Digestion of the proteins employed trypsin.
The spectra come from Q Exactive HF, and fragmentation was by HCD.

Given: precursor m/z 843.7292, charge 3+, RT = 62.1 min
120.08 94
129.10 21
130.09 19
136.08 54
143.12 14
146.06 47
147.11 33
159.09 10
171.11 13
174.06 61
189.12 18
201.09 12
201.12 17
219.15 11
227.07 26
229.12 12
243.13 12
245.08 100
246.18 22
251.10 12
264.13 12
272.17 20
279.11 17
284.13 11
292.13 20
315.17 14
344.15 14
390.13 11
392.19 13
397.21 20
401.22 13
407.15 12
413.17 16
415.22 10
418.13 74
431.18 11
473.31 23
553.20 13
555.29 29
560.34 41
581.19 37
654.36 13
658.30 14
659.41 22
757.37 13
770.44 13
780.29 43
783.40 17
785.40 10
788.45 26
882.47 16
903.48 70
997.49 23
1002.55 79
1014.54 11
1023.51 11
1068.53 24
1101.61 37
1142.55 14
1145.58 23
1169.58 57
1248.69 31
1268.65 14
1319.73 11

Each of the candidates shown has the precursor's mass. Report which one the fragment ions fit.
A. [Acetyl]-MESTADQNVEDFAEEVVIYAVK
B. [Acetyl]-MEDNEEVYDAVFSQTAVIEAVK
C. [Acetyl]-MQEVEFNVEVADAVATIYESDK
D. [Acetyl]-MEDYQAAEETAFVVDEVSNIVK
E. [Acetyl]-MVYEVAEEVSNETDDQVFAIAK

Answer: D

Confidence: very strong
Peak assignments:
y1 +K: 147.11
y2 +V: 246.18
y4 +NI: 473.31
y5 +S: 560.34
y6 +V: 659.41
y7 +E: 788.45
y8 +D: 903.48
y9 +V: 1002.55
y10 +V: 1101.61
y11 +F: 1248.69
y12 +A: 1319.73
b1 +[Acetyl]-M: 174.06
b3 +ED: 418.13
b4 +Y: 581.19
b6 +QA: 780.29
y1-H2O: 129.10
y1-NH3: 130.09
y7-H2O: 770.44
a1: 146.06
a3: 390.13
a4: 553.20
AE internal: 201.09
EV-CO internal: 201.12
ED-H2O internal: 227.07
EV internal: 229.12
ED internal: 245.08
YQ-CO internal: 264.13
YQ internal: 292.13
SNI internal: 315.17
VDE internal: 344.15
DYQ internal: 407.15
Imm-F: 120.08
Imm-Y: 136.08